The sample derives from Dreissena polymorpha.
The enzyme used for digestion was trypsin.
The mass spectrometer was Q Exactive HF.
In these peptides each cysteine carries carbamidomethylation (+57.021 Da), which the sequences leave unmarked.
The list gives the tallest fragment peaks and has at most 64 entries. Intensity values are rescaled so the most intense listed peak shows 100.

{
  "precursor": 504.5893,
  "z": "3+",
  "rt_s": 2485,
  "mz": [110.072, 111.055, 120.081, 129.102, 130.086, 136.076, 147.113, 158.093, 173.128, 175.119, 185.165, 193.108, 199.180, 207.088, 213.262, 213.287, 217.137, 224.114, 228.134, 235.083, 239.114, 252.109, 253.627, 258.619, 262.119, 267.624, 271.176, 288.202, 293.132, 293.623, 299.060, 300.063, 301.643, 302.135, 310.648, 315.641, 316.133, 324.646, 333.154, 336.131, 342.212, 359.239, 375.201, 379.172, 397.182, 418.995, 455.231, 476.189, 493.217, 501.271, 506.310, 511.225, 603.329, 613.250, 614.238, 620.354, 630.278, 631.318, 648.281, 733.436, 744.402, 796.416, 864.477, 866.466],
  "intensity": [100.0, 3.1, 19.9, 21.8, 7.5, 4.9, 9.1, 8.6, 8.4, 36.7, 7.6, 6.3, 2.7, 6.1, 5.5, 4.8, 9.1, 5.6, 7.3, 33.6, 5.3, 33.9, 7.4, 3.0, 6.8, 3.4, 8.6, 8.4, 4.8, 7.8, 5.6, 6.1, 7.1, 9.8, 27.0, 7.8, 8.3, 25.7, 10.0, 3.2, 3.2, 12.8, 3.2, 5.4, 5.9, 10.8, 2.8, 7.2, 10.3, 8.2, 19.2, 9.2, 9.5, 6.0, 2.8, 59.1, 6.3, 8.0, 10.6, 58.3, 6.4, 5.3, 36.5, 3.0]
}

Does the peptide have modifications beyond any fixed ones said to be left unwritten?
No, nothing to report.

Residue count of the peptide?
Its length is 13 residues.

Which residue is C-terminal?
Arginine (R).

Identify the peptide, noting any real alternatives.
NHTGTHMLNFALR
P(correct): 0.99
Could also be: none close

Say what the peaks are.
{"110.072": "imm H", "120.081": "imm F", "158.093": "y1-NH3", "175.119": "y1", "224.114": "a2", "228.134": "internal LN", "235.083": "b2-NH3", "239.114": "internal HT", "252.109": "b2", "262.119": "internal NF", "271.176": "y2-NH3", "288.202": "y2", "315.641": "b6-H2O++", "316.133": "b6-NH3++", "324.646": "b6++", "333.154": "internal NFA", "336.131": "b3-NH3", "342.212": "y3-NH3", "359.239": "y3", "375.201": "internal LNF", "397.182": "internal HTGT", "493.217": "b5-H2O", "501.271": "y8++", "506.310": "y4", "511.225": "b5", "603.329": "y5-NH3", "620.354": "y5", "630.278": "b6-H2O", "648.281": "b6", "733.436": "y6", "864.477": "y7"}

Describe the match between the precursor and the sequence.
m/z (calc) = 504.5894; error = -0.2 ppm.

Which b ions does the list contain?
b2, b5 and b6.

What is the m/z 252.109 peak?
That peak, m/z 252.109, is b2: the first 2 residues (NH), charge 1+.